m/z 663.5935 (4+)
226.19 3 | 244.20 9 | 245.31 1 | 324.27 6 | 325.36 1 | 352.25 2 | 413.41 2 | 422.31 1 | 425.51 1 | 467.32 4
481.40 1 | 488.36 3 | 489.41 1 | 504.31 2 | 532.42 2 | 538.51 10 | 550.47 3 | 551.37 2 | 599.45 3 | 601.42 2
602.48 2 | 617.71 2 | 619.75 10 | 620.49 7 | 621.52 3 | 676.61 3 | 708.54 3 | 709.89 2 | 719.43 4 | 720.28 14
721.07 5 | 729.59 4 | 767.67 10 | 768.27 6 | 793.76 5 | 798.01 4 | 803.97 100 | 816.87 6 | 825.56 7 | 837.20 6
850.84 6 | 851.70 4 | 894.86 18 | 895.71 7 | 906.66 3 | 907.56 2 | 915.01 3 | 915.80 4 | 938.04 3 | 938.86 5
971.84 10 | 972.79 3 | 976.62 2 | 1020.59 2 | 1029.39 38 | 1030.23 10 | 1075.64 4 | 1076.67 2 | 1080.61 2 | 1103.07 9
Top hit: (+57.02)-FFDLQMQLLDKFPIEGGQKDPK
Assignment confidence: very low, 30%
Also possible: another sequence or form - medium, 70%
Precursor neutral mass: 2650.345 Da
Labelled peaks: 244.20 y2; 767.67 y20+++; 352.25 b2; 467.32 b3; 1080.61 b8; 226.19 y2-H2O; 324.27 a2

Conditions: The sample is from Homo sapiens. Sample conditions: strain: MDA-MB-231; material: cells; extract: avidin pulldown of biotinylated proteins. Proteolysis was carried out with trypsin. Acquired on LTQ Orbitrap Velos. Fragments were measured at unit resolution, so match them within 0.5 m/z.